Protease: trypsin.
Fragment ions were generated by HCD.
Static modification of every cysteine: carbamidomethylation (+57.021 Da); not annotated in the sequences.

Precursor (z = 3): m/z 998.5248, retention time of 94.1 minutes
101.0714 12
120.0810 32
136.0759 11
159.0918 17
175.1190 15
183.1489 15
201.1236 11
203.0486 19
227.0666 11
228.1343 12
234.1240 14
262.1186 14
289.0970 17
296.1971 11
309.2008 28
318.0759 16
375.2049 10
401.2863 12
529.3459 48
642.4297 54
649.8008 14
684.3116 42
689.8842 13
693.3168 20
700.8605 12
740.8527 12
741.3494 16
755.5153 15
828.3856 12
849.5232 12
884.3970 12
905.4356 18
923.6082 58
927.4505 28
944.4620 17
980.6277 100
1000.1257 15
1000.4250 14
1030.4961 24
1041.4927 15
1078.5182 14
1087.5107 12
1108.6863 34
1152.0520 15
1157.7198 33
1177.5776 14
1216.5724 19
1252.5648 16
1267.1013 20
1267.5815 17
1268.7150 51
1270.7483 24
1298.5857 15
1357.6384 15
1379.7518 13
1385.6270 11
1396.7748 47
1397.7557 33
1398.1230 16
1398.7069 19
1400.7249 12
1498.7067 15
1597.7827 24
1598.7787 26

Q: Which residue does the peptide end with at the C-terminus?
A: The residue is arginine (R).

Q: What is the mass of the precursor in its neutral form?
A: (m/z − 1.00728) × 3 = 2992.553 Da.

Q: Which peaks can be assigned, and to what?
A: y1 175.1190, y3 401.2863, y5 529.3459, y6 642.4297, y7 755.5153, y9 923.6082, y10 980.6277, y11 1108.6863, y12 1268.7150, y13 1396.7748, b2 262.1186, b3 375.2049, b7 828.3856, b8 927.4505, b9 1041.4927, b11 1298.5857, b11^2 649.8008, b12 1385.6270, b12^2 693.3168, b13 1498.7067, b14 1597.7827, y13-NH3 1379.7518, b12-H2O^2 684.3116, b13-H2O^2 740.8527, b13-NH3^2 741.3494, a2 234.1240, a12 1357.6384, internal SL 201.1236, internal VQ 228.1343, internal QC 289.0970, immonium Q 101.0714, immonium F 120.0810, b14 isotope 1598.7787

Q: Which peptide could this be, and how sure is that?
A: NFLQGHMVNQESLVQCQGPAIIGALLR
P(correct): 0.99

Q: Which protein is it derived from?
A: Neurobeachin-like protein 2 (NBEAL2, Q6ZNJ1), residues 959 to 985.

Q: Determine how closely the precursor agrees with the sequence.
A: We calculate m/z 998.5198, so the error is +5.0 ppm.